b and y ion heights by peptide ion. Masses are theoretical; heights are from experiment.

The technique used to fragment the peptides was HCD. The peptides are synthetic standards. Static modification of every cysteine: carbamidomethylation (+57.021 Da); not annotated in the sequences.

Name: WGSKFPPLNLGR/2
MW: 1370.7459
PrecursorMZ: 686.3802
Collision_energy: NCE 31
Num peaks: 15
175.119 3 y1
244.108 4 b2
331.140 6 b3
383.732 9 y7²⁺
459.235 8 b4
521.314 2 y9²⁺
564.830 2 y10²⁺
593.341 2 y11²⁺
606.303 20 b5
669.404 10 y6
766.457 100 y7
913.525 30 y8
1041.620 2 y9
1128.652 2 y10
1185.674 2 y11

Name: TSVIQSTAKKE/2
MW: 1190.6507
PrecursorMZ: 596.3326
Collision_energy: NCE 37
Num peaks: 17
148.060 10 y1
189.087 83 b2
276.155 58 y2
288.155 65 b3
396.217 10 y7²⁺
401.239 13 b4
404.250 44 y3
452.759 13 y8²⁺
475.287 25 y4
502.293 8 y9²⁺
545.809 8 y10²⁺
576.335 25 y5
663.367 88 y6
791.426 75 y7
904.510 100 y8
1003.578 23 y9
1090.610 4 y10

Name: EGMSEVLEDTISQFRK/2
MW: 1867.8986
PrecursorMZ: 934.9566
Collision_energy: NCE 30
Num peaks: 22
147.113 3 y1
187.071 11 b2
303.214 6 y2
318.112 7 b3
405.144 3 b4
450.282 13 y3
534.186 19 b5
578.341 6 y4
618.833 4 y10²⁺
633.255 18 b6
665.373 33 y5
732.888 4 y12²⁺
746.339 6 b7
776.404 35 y13²⁺
778.457 12 y6
841.925 11 y14²⁺
870.435 22 y15²⁺
879.505 28 y7
994.532 60 y8
1123.574 74 y9
1236.658 100 y10
1335.727 36 y11

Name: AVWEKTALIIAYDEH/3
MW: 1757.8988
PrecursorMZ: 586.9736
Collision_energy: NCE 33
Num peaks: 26
156.077 100 y1
171.113 16 b2
282.108 1 y4²⁺
285.119 37 y2
317.627 2 y5²⁺
357.192 6 b3
358.192 1 b6²⁺
374.169 5 y6²⁺
400.146 36 y3
450.253 2 b8²⁺
486.235 8 b4
506.795 1 b9²⁺
563.210 62 y4
614.330 5 b5
634.247 92 y5
637.343 4 y11²⁺
715.377 6 b6
747.331 48 y6
786.414 20 b7
794.904 4 y13²⁺
860.415 9 y7
899.499 39 b8
973.499 2 y8
1012.583 19 b9
1044.536 3 y9
1145.584 2 y10

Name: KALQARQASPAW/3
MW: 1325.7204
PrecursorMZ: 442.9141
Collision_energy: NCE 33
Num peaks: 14
200.139 6 b2
205.097 100 y1
276.134 10 y2
313.223 3 b3
334.714 2 b6²⁺
373.187 4 y3
398.743 7 b7²⁺
434.262 16 b8²⁺
477.778 59 b9²⁺
512.319 5 b5
526.304 21 b10²⁺
561.823 21 b11²⁺
867.516 2 b8
954.548 6 b9

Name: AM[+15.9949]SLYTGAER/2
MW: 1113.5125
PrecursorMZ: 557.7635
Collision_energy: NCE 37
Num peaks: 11
175.119 29 y1
219.080 48 b2
304.162 3 y2
306.112 25 b3
375.199 3 y3
419.196 1 b4
432.220 25 y4
533.268 52 y5
696.331 86 y6
809.415 29 y7
896.447 100 y8

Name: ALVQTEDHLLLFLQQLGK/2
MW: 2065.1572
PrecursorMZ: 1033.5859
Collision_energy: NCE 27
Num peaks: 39
147.113 7 y1
185.128 20 b2
204.134 46 y2
284.197 19 b3
317.218 54 y3
412.255 6 b4
445.277 42 y4
513.303 8 b5
573.336 61 y5
642.346 4 b6
686.420 68 y6
690.880 19 b12²⁺
747.422 8 b13²⁺
757.373 29 b7
777.438 5 y13²⁺
811.451 14 b14²⁺
827.962 25 y14²⁺
833.488 92 y7
875.480 29 b15²⁺
891.991 62 y15²⁺
894.432 43 b8
932.022 28 b16²⁺
941.525 95 y16²⁺
946.572 74 y8
960.533 8 b17²⁺
998.067 8 y17²⁺
1007.516 71 b9
1059.656 76 y9
1120.600 100 b10
1172.740 25 y10
1233.684 94 b11
1309.799 39 y11
1380.752 63 b12
1424.826 22 y12
1493.836 33 b13
1553.869 9 y13
1621.895 16 b14
1654.916 19 y14
1749.953 8 b15

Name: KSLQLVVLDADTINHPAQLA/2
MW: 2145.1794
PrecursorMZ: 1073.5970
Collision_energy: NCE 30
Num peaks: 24
216.134 11 b2
329.218 15 b3
331.198 9 y3
457.277 19 b4
499.287 95 y5
570.361 47 b5
636.346 38 y6
669.429 100 b6
750.389 37 y7
768.498 75 b7
824.457 31 b15²⁺
863.473 10 y8
881.582 41 b8
908.502 24 b17²⁺
964.521 32 y9
972.531 54 b18²⁺
996.609 21 b9
1029.073 57 b19²⁺
1067.646 9 b10
1079.548 18 y10
1150.585 32 y11
1265.612 47 y12
1378.696 50 y13
1477.765 32 y14

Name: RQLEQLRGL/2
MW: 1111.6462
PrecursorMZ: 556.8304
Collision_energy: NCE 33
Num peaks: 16
132.102 11 y1
189.123 30 y2
264.150 2 b4²⁺
285.167 11 b2
345.224 6 y3
398.251 18 b3
458.309 7 y4
462.772 100 b7²⁺
491.283 17 b8²⁺
527.294 97 b4
586.367 40 y5
655.352 62 b5
715.410 27 y6
768.436 42 b6
828.494 48 y7
956.552 57 y8